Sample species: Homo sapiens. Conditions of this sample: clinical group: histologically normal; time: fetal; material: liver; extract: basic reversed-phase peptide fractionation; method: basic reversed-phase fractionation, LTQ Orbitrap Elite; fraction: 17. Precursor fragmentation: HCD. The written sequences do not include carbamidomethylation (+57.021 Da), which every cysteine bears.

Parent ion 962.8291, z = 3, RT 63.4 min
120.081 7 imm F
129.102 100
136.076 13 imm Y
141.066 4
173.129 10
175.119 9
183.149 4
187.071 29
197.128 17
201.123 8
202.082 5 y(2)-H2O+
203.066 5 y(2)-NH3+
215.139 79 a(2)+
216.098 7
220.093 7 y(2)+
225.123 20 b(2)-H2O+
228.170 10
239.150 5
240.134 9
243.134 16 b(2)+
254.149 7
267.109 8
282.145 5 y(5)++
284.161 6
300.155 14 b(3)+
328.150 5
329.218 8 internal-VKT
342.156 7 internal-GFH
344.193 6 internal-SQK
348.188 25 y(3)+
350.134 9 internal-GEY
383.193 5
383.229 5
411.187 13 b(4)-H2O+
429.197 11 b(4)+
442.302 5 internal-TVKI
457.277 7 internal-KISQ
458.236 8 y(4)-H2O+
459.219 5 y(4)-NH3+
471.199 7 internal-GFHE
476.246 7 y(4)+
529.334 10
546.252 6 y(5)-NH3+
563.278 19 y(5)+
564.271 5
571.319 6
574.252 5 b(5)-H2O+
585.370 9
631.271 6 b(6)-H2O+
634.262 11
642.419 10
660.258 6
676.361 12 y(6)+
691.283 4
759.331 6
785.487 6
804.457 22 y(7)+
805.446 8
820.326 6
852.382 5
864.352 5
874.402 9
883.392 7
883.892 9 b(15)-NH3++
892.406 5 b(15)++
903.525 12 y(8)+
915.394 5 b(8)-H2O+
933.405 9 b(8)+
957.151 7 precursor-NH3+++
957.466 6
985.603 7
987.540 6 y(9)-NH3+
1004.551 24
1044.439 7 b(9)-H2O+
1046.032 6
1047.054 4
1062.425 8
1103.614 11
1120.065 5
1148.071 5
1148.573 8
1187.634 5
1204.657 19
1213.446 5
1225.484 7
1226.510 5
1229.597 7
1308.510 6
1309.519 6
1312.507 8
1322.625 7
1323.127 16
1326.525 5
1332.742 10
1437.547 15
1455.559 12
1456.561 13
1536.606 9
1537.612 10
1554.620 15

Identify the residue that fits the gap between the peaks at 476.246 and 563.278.
Between the peaks lies a gap of 87.032, matching serine (S), for which the residue mass is 87.032.

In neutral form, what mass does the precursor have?
2885.465 Da, the result of (m/z minus 1.00728) times 3.

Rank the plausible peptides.
1. ELGEYGFHEYTEVKTVTVKISQKNS	99%

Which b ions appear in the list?
b2, b3, b4, b8 and b15.

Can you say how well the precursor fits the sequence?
+7.2 ppm, based on a calculated m/z of 962.8222.

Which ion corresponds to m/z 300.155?
m/z 300.155 is due to b(3)+, that is, the first 3 residues (ELG), charge 1+.